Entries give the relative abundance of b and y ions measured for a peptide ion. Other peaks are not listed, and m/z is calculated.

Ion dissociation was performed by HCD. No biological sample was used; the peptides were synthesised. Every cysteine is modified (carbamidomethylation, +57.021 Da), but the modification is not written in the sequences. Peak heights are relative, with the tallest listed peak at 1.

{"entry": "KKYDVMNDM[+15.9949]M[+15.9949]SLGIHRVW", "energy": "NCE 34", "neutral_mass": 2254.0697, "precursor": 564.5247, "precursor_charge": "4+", "mz_array": [129.102, 205.097, 257.197, 268.147, 299.166, 304.166, 317.682, 355.708, 383.202, 384.219, 420.261, 421.211, 440.223, 440.761, 459.553, 460.267, 484.277, 497.737, 535.287, 557.795, 571.254, 597.326, 631.313, 634.356, 688.826, 710.410, 745.848, 765.396, 767.431, 811.368, 879.439, 880.515, 967.547, 994.466], "intensity_array": [0.670, 0.510, 0.120, 0.130, 0.300, 0.060, 0.060, 0.070, 0.080, 0.170, 0.070, 0.050, 0.040, 0.100, 0.090, 0.460, 0.210, 0.140, 0.290, 0.210, 0.030, 0.940, 0.180, 0.450, 0.150, 0.210, 0.230, 0.180, 1.000, 0.060, 0.070, 0.230, 0.250, 0.060], "ion": ["b2++", "y1", "b2", "b4++", "y4++", "y2", "b5++", "y5++", "b6++", "y6++", "b3", "y10+++", "b7++", "y7++", "y11+++", "y3", "y8++", "b8++", "b4", "y9++", "b9++", "y4", "y10++", "b5", "y11++", "y5", "y12++", "b6", "y6", "y13++", "b7", "y7", "y8", "b8"]}

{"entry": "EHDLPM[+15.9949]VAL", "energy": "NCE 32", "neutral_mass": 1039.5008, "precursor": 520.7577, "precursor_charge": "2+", "mz_array": [132.102, 203.139, 267.109, 296.640, 302.207, 370.158, 382.136, 419.692, 455.210, 495.220, 546.296, 592.273, 739.308, 838.376, 909.413], "intensity_array": [0.240, 0.300, 0.060, 0.390, 0.020, 0.820, 0.150, 0.090, 0.020, 0.570, 0.030, 0.230, 1.000, 0.350, 0.070], "ion": ["y1", "y2", "b2", "b5++", "y3", "b6++", "b3", "b7++", "b8++", "b4", "y5", "b5", "b6", "b7", "b8"]}

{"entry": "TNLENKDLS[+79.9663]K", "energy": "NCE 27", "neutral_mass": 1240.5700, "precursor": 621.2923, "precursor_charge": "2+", "mz_array": [147.113, 216.098, 314.111, 329.182, 458.225, 513.747, 542.222, 570.768, 784.360, 913.403, 1026.487], "intensity_array": [0.070, 1.000, 0.060, 0.220, 0.090, 0.080, 0.040, 0.060, 0.110, 0.120, 0.120], "ion": ["y1", "b2", "y2", "b3", "b4", "y8++", "y4", "y9++", "y6", "y7", "y8"]}

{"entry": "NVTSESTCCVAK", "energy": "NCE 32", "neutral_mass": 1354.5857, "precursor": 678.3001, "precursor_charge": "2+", "mz_array": [147.113, 214.119, 218.150, 315.166, 317.218, 477.249, 637.280, 738.327, 825.359, 954.402, 1041.434, 1142.482], "intensity_array": [0.070, 0.490, 0.090, 0.110, 0.050, 0.080, 0.140, 0.130, 0.400, 0.230, 0.430, 1.000], "ion": ["y1", "b2", "y2", "b3", "y3", "y4", "y5", "y6", "y7", "y8", "y9", "y10"]}

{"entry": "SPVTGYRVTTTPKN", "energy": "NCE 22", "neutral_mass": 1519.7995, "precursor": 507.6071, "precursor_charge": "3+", "mz_array": [133.061, 185.092, 284.160, 358.208, 381.201, 385.208, 430.735, 442.230, 458.764, 459.256, 481.259, 531.783, 540.296, 560.304, 568.807, 582.306, 619.330, 661.352, 668.865, 694.880, 717.391, 1163.605], "intensity_array": [0.120, 0.330, 0.270, 0.070, 0.020, 0.120, 0.030, 0.020, 0.020, 0.020, 0.040, 0.020, 0.070, 0.050, 0.510, 0.030, 1.000, 0.020, 0.640, 0.040, 0.040, 0.020], "ion": ["y1", "b2", "b3", "y3", "b7++", "b4", "b8++", "b5", "y8++", "y4", "b9++", "b10++", "y9++", "y5", "y10++", "b11++", "y11++", "y6", "y12++", "b13++", "y13++", "b11"]}

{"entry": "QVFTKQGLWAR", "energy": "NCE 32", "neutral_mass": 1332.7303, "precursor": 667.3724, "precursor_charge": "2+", "mz_array": [175.119, 228.134, 246.156, 375.203, 429.751, 432.235, 476.250, 480.275, 544.798, 545.319, 553.809, 602.341, 603.343, 604.345, 730.399, 732.404, 858.494, 959.542, 1088.589, 1106.611, 1205.679], "intensity_array": [0.210, 0.380, 0.110, 0.130, 0.190, 0.200, 0.040, 0.120, 0.040, 0.110, 0.400, 0.680, 0.290, 0.030, 0.980, 0.020, 0.520, 0.610, 0.040, 1.000, 0.030], "ion": ["y1", "b2", "y2", "b3", "y7++", "y3", "b4", "y8++", "b9++", "y4", "y9++", "y5", "y10++", "b5", "y6", "b6", "y7", "y8", "b9", "y9", "y10"]}

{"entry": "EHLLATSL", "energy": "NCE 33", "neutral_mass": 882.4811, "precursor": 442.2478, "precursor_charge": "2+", "mz_array": [110.071, 132.102, 219.134, 267.109, 380.193, 493.277, 564.314, 665.362, 752.394], "intensity_array": [0.120, 1.000, 0.630, 0.600, 0.720, 0.320, 0.290, 0.100, 0.060], "ion": ["imm. H", "y1", "y2", "b2", "b3", "b4", "b5", "b6", "b7"]}

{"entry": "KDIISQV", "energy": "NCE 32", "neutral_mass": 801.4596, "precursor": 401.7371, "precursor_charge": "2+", "mz_array": [118.086, 244.129, 246.145, 333.177, 357.213, 470.297, 557.329, 685.388], "intensity_array": [0.900, 0.610, 0.050, 0.040, 1.000, 0.640, 0.210, 0.110], "ion": ["y1", "b2", "y2", "y3", "b3", "b4", "b5", "b6"]}

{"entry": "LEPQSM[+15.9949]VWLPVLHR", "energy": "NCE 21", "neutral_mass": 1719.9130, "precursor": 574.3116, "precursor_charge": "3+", "mz_array": [243.134, 311.195, 367.737, 425.262, 621.383, 627.345, 734.467, 739.900, 801.381, 804.422, 987.460], "intensity_array": [0.343, 0.152, 0.020, 0.020, 0.242, 0.020, 0.030, 1.000, 0.020, 0.010, 0.020], "ion": ["b2", "y5++", "y6++", "y3", "y5", "y10++", "y6", "y12++", "b7", "y13++", "b8"]}

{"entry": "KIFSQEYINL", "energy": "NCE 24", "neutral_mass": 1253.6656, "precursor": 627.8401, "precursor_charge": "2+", "mz_array": [132.102, 242.186, 246.145, 359.229, 389.255, 448.729, 476.287, 505.271, 522.292, 562.293, 604.345, 733.388, 896.451, 1009.535, 1123.578], "intensity_array": [0.115, 0.038, 0.539, 0.090, 0.090, 0.103, 0.038, 0.077, 0.038, 0.103, 0.077, 0.218, 0.615, 1.000, 0.231], "ion": ["y1", "b2", "y2", "y3", "b3", "b7++", "b4", "b8++", "y4", "b9++", "b5", "b6", "b7", "b8", "b9"]}

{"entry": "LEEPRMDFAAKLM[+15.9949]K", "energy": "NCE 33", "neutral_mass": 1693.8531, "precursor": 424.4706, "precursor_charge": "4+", "mz_array": [147.113, 243.134, 268.167, 294.148, 303.686, 339.204, 372.177, 407.232, 412.739, 441.902, 470.252, 484.916, 527.930, 535.327, 606.364, 613.823, 644.821, 662.349, 677.401, 726.871, 824.470, 871.398, 1018.466], "intensity_array": [0.358, 0.600, 0.095, 0.526, 0.274, 0.221, 0.032, 0.695, 0.274, 0.474, 0.021, 0.095, 0.105, 0.442, 0.811, 0.042, 0.032, 1.000, 0.368, 0.042, 0.074, 0.084, 0.042], "ion": ["y1", "b2", "y4++", "y2", "y5++", "y6++", "b3", "y3", "y7++", "y11+++", "y8++", "y12+++", "y13+++", "y4", "y5", "y10++", "b11++", "y11++", "y6", "y12++", "y7", "b7", "b8"]}